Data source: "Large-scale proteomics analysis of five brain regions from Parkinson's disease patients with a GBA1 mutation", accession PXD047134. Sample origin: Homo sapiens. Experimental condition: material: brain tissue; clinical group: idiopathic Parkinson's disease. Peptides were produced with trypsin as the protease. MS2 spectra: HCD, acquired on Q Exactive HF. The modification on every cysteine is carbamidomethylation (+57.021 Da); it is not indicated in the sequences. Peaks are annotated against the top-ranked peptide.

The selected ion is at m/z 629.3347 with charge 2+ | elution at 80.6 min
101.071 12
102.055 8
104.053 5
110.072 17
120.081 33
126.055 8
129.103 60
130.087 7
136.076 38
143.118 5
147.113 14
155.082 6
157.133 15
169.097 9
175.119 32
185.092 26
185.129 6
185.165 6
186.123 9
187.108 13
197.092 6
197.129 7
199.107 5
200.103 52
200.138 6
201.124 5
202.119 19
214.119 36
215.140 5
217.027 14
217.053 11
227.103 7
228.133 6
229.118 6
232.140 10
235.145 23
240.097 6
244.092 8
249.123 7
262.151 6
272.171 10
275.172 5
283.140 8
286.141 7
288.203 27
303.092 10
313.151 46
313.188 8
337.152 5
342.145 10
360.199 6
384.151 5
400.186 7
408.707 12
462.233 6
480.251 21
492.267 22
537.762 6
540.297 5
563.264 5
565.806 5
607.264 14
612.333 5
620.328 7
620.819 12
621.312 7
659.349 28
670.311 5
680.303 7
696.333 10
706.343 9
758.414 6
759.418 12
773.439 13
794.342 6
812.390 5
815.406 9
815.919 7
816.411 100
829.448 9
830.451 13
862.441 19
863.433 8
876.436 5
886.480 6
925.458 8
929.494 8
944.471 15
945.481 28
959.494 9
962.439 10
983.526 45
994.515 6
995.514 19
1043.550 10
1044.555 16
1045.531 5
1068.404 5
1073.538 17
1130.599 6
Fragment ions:
- y1 +R, 175.119
- y3 +GQ, 360.199
- y7, 862.441
- y8 +P, 959.494
- y8^2, 480.251
- y10 +GG, 1073.538
- b2 +AL, 185.129
- a2, 157.133
- p-H2O^2, 620.328
- p-NH3^2, 620.819
- Q immonium, 101.071
- E immonium, 102.055
- Y immonium, 136.076
Call: ALGGPPEYLGQR [likely]
Precursor neutral mass: 1256.655 Da
Further peaks fit a co-eluting peptide: VNVDAVGGEALGR, charge 2, m/z 628.84; its peaks: b2 214.119, y2 232.140, b3 313.188, y7 659.349, y8 758.414, y9 829.448, y11 1043.550